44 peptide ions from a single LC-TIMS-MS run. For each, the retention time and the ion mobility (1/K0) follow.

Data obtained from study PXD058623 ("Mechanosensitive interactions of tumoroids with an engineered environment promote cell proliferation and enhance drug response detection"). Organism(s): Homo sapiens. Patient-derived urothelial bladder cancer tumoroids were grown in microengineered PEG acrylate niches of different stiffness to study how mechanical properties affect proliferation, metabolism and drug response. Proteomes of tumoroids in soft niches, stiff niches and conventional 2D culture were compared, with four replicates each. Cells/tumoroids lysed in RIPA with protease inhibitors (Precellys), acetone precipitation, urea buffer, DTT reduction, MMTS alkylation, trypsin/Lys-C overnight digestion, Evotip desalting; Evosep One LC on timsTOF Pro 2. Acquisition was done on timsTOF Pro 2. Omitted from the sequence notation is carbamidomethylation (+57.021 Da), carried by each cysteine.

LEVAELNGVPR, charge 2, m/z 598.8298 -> 1/K0 0.888, RT 26.5 min
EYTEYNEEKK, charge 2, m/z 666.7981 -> 1/K0 0.919, RT 7.3 min
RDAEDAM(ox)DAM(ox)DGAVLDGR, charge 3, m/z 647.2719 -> 1/K0 0.874, RT 14.0 min
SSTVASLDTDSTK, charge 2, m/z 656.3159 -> 1/K0 0.910, RT 12.8 min
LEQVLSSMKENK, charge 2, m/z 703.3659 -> 1/K0 0.979, RT 15.5 min
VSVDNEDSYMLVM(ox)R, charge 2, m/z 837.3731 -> 1/K0 1.024, RT 26.7 min
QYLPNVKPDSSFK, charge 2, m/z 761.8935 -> 1/K0 1.026, RT 20.9 min
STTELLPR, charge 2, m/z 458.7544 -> 1/K0 0.757, RT 18.3 min
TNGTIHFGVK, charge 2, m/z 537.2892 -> 1/K0 0.850, RT 15.4 min
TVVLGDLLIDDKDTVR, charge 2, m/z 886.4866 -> 1/K0 1.146, RT 34.5 min
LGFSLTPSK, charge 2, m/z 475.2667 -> 1/K0 0.781, RT 27.8 min
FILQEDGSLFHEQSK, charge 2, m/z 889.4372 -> 1/K0 1.103, RT 30.7 min
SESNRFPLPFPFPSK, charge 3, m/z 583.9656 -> 1/K0 0.791, RT 37.2 min
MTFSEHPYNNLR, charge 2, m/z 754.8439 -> 1/K0 0.987, RT 19.2 min
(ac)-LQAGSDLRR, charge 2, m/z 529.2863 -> 1/K0 0.842, RT 10.2 min
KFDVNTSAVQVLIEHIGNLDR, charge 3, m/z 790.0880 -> 1/K0 0.999, RT 42.0 min
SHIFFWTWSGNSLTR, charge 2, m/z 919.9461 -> 1/K0 1.100, RT 38.0 min
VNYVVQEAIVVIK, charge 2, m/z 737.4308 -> 1/K0 1.045, RT 36.1 min
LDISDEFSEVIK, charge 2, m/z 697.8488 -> 1/K0 0.959, RT 36.9 min
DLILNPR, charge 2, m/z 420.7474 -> 1/K0 0.790, RT 22.9 min
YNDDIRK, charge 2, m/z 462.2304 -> 1/K0 0.771, RT 6.3 min
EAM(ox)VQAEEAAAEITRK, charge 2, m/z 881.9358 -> 1/K0 1.127, RT 20.1 min
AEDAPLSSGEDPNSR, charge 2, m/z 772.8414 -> 1/K0 0.955, RT 11.7 min
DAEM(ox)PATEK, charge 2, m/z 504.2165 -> 1/K0 0.779, RT 5.6 min
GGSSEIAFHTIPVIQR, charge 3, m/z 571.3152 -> 1/K0 0.828, RT 29.5 min
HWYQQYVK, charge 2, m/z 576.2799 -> 1/K0 0.877, RT 17.4 min
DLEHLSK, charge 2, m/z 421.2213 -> 1/K0 0.761, RT 11.0 min
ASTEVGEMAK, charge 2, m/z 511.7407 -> 1/K0 0.807, RT 9.9 min
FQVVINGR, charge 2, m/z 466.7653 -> 1/K0 0.797, RT 21.7 min
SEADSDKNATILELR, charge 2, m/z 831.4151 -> 1/K0 1.016, RT 22.9 min
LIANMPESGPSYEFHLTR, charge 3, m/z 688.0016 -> 1/K0 0.910, RT 30.8 min
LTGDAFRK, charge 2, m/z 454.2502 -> 1/K0 0.803, RT 9.1 min
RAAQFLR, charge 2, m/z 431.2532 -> 1/K0 0.779, RT 10.6 min
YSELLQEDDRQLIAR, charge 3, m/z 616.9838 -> 1/K0 0.818, RT 25.7 min
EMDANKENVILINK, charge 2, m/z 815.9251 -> 1/K0 1.048, RT 20.5 min
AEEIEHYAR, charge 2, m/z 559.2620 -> 1/K0 0.842, RT 9.6 min
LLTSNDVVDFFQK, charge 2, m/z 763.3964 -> 1/K0 0.991, RT 38.4 min
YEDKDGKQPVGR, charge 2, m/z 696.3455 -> 1/K0 0.918, RT 5.4 min
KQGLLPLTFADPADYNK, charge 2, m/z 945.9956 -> 1/K0 1.115, RT 34.5 min
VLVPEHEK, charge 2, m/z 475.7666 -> 1/K0 0.817, RT 8.8 min
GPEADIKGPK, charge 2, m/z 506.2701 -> 1/K0 0.829, RT 8.5 min
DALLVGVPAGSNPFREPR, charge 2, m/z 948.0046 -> 1/K0 1.216, RT 32.7 min
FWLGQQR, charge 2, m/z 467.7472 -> 1/K0 0.792, RT 25.2 min
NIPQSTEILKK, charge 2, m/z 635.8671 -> 1/K0 0.924, RT 15.9 min